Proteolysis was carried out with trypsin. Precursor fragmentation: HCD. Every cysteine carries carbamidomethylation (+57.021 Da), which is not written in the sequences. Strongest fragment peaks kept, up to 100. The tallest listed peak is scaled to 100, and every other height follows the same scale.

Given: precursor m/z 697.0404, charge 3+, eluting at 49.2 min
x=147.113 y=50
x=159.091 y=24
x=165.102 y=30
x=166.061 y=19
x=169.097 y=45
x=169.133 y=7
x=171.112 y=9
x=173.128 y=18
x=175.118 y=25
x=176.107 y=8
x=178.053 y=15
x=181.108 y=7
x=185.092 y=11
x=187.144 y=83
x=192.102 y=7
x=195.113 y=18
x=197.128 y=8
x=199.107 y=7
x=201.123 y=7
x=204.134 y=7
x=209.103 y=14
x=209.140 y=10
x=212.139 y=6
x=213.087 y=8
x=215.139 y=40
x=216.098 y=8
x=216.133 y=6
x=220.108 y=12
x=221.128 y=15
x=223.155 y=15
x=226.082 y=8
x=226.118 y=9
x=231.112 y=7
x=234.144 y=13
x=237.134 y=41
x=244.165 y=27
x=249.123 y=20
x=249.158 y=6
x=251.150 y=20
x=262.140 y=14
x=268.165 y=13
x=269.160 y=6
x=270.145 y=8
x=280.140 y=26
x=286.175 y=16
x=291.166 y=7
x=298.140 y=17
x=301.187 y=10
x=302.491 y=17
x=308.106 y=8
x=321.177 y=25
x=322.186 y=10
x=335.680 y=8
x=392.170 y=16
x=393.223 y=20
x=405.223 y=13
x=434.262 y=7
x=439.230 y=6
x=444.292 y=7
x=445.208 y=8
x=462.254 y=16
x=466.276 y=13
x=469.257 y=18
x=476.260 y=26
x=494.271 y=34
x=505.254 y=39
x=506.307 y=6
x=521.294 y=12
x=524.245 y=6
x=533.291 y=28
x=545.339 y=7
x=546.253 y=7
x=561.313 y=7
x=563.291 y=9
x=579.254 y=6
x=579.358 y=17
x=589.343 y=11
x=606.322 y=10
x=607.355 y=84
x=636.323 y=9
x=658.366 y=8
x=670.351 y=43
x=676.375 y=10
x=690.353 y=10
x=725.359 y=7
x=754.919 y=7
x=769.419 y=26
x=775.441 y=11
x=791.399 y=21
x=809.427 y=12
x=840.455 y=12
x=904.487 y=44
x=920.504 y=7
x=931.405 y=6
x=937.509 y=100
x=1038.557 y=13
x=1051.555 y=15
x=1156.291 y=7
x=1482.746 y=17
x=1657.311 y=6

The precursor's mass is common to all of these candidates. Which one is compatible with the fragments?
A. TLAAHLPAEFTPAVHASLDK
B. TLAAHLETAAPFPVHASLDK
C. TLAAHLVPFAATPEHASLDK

The answer is A. How many b and y ions match? 19 for A, 12 for B and 11 for C.

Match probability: 99%
Assigned peaks: y(1) = 147.113, int PA = 169.097, int AV = 171.112, int SL-28 = 173.128, int AH-28 = 181.108, a(2) = 187.144, b(2)-18 = 197.128, int TP = 199.107, int SL = 201.123, int AH = 209.103, int VH-28 = 209.140, b(2) = 215.139, int FT-28 = 221.128, int HL-28 = 223.155, int FT-18 = 231.112, int VH = 237.134, int FT = 249.123, int HL = 251.150, y(2) = 262.140, b(3)-18 = 268.165, int TPA = 270.145, int AAH = 280.140, b(3) = 286.175, int PAE = 298.140, int AHL = 322.186, y(6)^2 = 335.680, int LAAH = 393.223, int PAVH = 405.223, int PAEF = 445.208, y(4) = 462.254, a(5) = 466.276, y(9)^2 = 469.257, b(5)-18 = 476.260, b(5) = 494.271, y(5) = 533.291, int PAEFT = 546.253, int PAVHAS = 563.291, a(6) = 579.358, b(6)-18 = 589.343, b(6) = 607.355, y(6) = 670.351, y(7) = 769.419, b(8) = 775.441, y(8) = 840.455, b(9) = 904.487, y(9) = 937.509, y(10) = 1038.557, b(10) = 1051.555, y(14) = 1482.746